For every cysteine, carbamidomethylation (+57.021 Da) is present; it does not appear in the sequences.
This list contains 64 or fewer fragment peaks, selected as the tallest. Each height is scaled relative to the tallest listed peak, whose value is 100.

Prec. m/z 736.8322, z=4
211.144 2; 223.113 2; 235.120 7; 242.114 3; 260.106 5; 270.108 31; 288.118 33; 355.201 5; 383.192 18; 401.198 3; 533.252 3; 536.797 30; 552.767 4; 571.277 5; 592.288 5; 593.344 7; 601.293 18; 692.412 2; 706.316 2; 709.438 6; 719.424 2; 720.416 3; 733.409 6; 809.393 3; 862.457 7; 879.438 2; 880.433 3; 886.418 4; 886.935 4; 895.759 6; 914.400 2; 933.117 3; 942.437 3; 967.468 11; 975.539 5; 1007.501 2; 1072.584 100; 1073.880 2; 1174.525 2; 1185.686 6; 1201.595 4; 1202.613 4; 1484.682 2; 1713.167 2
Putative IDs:
1. MQFNDTGHLEPGTSLDPHSFSLPTCR [90%]
Elemental formula: C126H190N36O42S2
Monoisotopic mass: 2943.3280 Da
Intensity explained: 19%
Backbone bonds with an ion: 9 of 25
Source protein: Centromere/kinetochore protein zw10 homolog (Zw10, G3ILM5)
Neutral mass: 2943.300 Da
Order not shown by the fragments: M1-Q2, F3-H8, L9-E10, P11-G12, T13-D16, F20-L22, P23-R26
Fragment matches:
mz,ion
601.293,y10(2+)
967.468,y8
895.759,y24(3+)
260.106,b2
592.288,y10-H2O(2+)
1201.595,y10
886.418,y16(2+)
552.767,y9(2+)
401.198,y10(3+)
533.252,y4
880.433,y7
942.437,y17-NH3(2+)
809.393,y14(2+)
1007.501,y18(2+)
Another precursor seems to contribute: DATLPLETEGSLVK [z=2] - b3 288.118, y7 733.409, y8 862.457, y9 975.539, y10 1072.584

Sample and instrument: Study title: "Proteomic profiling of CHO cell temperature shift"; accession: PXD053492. Organism: Cricetulus griseus. The enzyme used for digestion was trypsin. Note that the data were acquired on Orbitrap Eclipse with HCD fragmentation.